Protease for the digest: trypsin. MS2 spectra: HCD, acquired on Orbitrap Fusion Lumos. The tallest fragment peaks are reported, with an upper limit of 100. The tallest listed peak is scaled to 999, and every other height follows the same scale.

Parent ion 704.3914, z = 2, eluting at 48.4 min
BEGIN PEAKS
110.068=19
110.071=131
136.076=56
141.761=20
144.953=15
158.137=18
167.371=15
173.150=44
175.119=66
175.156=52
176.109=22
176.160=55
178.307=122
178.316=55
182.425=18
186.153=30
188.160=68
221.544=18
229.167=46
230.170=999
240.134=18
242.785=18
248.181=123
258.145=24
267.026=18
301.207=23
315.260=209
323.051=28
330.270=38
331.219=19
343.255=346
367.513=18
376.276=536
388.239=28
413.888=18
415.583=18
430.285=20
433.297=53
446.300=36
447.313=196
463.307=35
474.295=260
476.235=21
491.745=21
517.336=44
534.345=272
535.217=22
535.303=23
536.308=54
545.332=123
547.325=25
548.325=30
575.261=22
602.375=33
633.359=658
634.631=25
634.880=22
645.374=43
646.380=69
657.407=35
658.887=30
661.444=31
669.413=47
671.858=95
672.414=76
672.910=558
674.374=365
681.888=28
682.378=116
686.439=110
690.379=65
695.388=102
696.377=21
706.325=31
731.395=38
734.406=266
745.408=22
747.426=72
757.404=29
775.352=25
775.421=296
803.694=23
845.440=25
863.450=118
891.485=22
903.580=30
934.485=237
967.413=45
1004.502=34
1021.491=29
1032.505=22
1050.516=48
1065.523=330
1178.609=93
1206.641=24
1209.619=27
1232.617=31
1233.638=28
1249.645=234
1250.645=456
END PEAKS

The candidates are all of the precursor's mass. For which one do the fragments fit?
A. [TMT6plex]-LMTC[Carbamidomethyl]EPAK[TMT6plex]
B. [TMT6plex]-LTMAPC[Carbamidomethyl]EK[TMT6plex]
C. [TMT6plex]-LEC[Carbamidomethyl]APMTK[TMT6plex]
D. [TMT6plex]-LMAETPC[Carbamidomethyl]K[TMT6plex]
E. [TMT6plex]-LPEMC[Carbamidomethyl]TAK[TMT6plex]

[TMT6plex]-LMAETPC[Carbamidomethyl]K[TMT6plex] (D). Series b and y, matched ions: 7 for A, 5 for B, 4 for C, 13 for D and 5 for E.

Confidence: 99%
Annotated peaks: 376.276 [y1], 536.308 [y2], 633.359 [y3], 734.406 [y4], 863.450 [y5], 934.485 [y6], 1065.523 [y7], 343.255 [b1], 474.295 [b2], 545.332 [b3], 674.374 [b4], 775.421 [b5], 1032.505 [b7], 845.440 [y5-H2O], 757.404 [b5-H2O], 315.260 [a1], 446.300 [a2], 517.336 [a3], 646.380 [a4], 747.426 [a5], 695.388 [p-H2O 2+], 230.170 [intact tag]